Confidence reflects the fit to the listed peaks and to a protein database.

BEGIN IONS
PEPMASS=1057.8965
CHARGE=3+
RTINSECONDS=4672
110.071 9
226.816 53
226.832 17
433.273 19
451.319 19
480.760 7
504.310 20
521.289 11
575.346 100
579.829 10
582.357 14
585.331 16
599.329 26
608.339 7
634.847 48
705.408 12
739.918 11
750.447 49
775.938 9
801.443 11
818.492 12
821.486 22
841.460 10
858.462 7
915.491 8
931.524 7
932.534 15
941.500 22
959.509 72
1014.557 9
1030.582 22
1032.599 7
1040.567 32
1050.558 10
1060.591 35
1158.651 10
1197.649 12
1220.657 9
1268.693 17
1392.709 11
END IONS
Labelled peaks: 451.319 -> y1; 582.357 -> y2; 750.447 -> y4; 821.486 -> y5; 1050.558 -> y7; 1220.657 -> y9; 1392.709 -> y11; 705.408 -> b4; 818.492 -> b5; 932.534 -> b6; 1060.591 -> b7; 1197.649 -> b8; 599.329 -> b8²⁺; 1268.693 -> b9; 634.847 -> b9²⁺; 739.918 -> b11²⁺; 1032.599 -> a7; 110.071 -> imm(H)
Peptide call: [+304.2071]-AVTELNQHAPLAMVGDGINDAPAMK[+304.2071], confident
Elemental formula: C125[13C]14H229N33[15N]4O42S2
Monoisotopic mass: 3170.6713 Da
Mass error: -1.2 ppm
Explained intensity: 41%
Backbone bonds with an ion: 14 of 24
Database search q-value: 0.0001
Observed mass: 3170.668 Da
Residues whose order the peaks leave open: A1-E4, P10-L11, A12-V14, G15-D16, G17-I18, N19-D20, P22-A23

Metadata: The proteins had been digested by trypsin. MS instrument: Orbitrap Fusion Lumos.